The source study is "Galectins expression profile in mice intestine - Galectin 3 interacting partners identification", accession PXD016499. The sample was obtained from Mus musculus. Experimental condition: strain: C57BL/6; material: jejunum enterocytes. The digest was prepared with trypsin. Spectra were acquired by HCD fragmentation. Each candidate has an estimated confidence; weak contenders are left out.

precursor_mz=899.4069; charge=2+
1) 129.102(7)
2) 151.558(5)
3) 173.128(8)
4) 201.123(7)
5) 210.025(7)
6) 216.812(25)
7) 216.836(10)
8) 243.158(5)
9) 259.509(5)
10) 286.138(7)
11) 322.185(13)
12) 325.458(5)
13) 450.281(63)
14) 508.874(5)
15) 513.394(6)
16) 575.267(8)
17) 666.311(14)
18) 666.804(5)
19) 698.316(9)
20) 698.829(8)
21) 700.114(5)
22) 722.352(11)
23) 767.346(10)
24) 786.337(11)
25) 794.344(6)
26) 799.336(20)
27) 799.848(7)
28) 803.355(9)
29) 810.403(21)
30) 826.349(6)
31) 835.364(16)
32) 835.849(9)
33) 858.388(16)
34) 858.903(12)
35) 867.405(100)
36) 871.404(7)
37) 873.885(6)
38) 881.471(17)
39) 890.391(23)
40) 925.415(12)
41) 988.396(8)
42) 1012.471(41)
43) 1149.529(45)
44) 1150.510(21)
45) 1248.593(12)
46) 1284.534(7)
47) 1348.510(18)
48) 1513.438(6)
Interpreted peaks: 450.28 [y3], 810.40 [y7], 925.42 [y8], 1012.47 [y9], 1149.53 [y10], 575.27 [y10(2+)], 1248.59 [y11], 698.32 [y12(2+)], 799.34 [y14(2+)], 201.12 [b2], 786.34 [b7], 988.40 [b9], 1348.51 [b13], 826.35 [b15(2+)], 129.10 [y1-H2O], 767.35 [y14-CH4SO(2+)], 1284.53 [b13-CH4SO], 173.13 [a2], 867.41 [p-CH4SO(2+)], 890.39 [p-H2O(2+)]
Top candidate: SLSDM[+15.9949]VHSDTSGDFRK, probability 99%
Modifications: oxidation on M5 | Molecular formula: C73H116N22O29S | Calculated mass: 1796.7999 Da | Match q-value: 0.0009 | Protein match: Annexin A13 (Anxa13, Q99JG3) | Protein's organism: Mus musculus | Observed mass: 1796.799 Da | Residues the ladder does not order: S1-L2, S3-D4, T10-D13, F14-R15